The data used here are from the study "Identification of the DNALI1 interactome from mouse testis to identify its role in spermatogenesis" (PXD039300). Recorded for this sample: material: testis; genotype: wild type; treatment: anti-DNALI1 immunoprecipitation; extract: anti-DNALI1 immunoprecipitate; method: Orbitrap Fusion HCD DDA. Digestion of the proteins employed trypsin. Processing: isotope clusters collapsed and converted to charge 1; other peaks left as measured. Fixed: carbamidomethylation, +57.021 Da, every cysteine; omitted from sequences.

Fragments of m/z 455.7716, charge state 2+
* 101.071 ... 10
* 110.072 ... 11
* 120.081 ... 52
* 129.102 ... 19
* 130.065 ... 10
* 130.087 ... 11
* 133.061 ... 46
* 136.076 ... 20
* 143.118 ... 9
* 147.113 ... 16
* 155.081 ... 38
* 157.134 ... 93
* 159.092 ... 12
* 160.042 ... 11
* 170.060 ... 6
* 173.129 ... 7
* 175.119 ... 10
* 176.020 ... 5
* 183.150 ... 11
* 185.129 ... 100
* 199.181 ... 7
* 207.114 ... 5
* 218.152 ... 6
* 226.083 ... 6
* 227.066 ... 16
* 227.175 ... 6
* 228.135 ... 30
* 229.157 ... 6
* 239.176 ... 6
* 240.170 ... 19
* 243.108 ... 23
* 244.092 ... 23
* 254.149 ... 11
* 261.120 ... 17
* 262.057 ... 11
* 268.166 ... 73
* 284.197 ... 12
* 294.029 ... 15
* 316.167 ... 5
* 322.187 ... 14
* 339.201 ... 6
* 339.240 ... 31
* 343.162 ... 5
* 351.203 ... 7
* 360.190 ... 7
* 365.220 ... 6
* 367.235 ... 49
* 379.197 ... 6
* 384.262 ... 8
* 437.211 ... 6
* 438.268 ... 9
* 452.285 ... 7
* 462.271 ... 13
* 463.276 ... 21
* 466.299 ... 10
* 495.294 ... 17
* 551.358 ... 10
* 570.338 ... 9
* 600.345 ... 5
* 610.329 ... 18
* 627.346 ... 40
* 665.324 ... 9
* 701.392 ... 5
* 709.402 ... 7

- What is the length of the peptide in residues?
  The peptide has 9 residues.

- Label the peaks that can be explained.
  imm. Q at 101.071, y1 at 133.061, a2 at 157.134, b2 at 185.129, y2-H2O at 243.108, y2-NH3 at 244.092, internal-VPG at 254.149, y2 at 261.120, internal-PGI at 268.166, b3 at 284.197, y3-NH3 at 343.162, y3 at 360.190, internal-IVPG at 367.235, b5 at 438.268, internal-PGIVQ at 495.294, b6 at 551.358, y6 at 627.346

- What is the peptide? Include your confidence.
  AIVPGIVQN
Conf.: 99%
Alternative assignments: none close

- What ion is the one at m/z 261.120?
  Identity of m/z 261.120: y2 - the last 2 residues (QN), charge 1+.

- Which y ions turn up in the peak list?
  y1, y2, y3 and y6.

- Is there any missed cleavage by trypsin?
  Missed cleavages: none.

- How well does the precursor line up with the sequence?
  The error is +0.3 ppm relative to the theoretical m/z of 455.7715.